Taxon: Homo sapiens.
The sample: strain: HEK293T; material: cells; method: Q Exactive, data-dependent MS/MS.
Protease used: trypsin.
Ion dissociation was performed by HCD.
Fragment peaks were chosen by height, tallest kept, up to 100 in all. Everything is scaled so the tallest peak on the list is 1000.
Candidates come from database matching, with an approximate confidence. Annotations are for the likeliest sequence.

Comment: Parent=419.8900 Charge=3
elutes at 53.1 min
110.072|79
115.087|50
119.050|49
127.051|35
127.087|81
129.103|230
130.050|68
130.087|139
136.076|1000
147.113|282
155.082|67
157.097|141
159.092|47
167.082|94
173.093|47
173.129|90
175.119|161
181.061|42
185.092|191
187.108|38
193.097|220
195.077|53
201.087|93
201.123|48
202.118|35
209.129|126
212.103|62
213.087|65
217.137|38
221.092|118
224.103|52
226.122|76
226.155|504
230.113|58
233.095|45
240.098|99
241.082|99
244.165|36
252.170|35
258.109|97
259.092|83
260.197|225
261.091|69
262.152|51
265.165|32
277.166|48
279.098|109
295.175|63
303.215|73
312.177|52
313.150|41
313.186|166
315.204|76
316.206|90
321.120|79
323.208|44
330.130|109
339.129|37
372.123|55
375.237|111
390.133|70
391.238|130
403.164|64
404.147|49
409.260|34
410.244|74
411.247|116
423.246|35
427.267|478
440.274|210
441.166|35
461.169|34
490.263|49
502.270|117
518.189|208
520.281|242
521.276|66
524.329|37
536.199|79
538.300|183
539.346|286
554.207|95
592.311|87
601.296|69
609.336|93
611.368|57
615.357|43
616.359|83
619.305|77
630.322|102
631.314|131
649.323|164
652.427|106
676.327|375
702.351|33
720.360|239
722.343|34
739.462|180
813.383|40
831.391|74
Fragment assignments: y1-18 at 129.103 | y1-17 at 130.087 | y1 at 147.113 | b3^2 at 157.097 | b2-17 at 209.129 | b2 at 226.155 | y2 at 260.197 | b3-18 at 295.175 | int. SPQ at 313.150 | b3 at 313.186 | int. AEE at 330.130 | int. EEM-18 at 372.123 | int. EEM at 390.133 | y3 at 391.238 | b4 at 410.244 | int. AEEM at 461.169 | y4-18 at 502.270 | y4 at 520.281 | b5-17 at 521.276 | b5 at 538.300 | b6-17 at 592.311 | b6 at 609.336 | y5-18 at 631.314 | y5 at 649.323 | y6-18 at 702.351 | y6 at 720.360 | y7-17 at 831.391
Peptide: KPSPQAEEMLK
Posterior probability: 99%
Lower-ranked matches: none in contention
Mods: none
Taxon: Homo sapiens